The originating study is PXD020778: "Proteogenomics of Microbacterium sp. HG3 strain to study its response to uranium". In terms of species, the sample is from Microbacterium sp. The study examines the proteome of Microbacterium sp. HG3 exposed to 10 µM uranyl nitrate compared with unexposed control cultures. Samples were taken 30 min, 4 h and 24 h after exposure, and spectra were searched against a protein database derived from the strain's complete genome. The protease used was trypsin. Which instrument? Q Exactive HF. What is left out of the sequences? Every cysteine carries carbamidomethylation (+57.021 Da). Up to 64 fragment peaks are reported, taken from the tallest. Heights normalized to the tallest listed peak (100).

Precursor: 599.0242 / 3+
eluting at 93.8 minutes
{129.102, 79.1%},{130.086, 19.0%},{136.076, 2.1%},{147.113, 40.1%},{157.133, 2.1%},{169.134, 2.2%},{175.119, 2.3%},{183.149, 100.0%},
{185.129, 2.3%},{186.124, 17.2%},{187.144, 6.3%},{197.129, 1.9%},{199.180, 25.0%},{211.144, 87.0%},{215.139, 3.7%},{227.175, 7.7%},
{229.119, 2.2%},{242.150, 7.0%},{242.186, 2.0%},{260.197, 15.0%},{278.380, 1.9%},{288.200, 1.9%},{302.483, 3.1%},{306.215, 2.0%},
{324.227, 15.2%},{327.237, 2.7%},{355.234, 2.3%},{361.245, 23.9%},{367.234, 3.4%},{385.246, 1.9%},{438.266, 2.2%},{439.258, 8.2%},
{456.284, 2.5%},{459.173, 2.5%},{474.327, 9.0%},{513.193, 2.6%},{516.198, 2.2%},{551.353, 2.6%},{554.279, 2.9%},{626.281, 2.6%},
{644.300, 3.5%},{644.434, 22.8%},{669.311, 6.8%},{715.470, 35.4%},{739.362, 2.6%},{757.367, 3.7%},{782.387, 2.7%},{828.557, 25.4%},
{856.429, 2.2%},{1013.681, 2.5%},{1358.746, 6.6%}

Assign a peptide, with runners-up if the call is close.
1. LPLIDDDGKLAGLITIK - high, 90%
2. LPLVDDEGKLAGLITIK - very low, 5%

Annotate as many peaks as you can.
129.102 y1-H2O
130.086 y1-NH3
147.113 y1
157.133 int LA-CO
183.149 a2
185.129 int LA
186.124 int GK
187.144 int IT-CO
197.129 int IT-H2O
199.180 int LI-CO
211.144 b2
215.139 int IT
227.175 int LI
229.119 int ID
242.150 int LAG
242.186 y2-H2O
260.197 y2
306.215 b3-H2O
324.227 b3
355.234 int LAGL
361.245 y3
385.246 int GLIT
439.258 int PLID
459.173 int IDDD
474.327 y4
554.279 int PLIDD
644.434 y6
669.311 int PLIDDD
715.470 y7
782.387 b7
828.557 y8
1013.681 y10
1358.746 y13

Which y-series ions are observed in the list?
y1, y2, y3, y4, y6, y7, y8, y10 and y13.

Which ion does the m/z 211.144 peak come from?
Peak m/z 211.144 -> b2: the first 2 residues (LP), charge 1+.

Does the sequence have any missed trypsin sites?
Missed cleavage count: 1; located after K9.

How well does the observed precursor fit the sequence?
+0.3 ppm, based on a calculated m/z of 599.0240.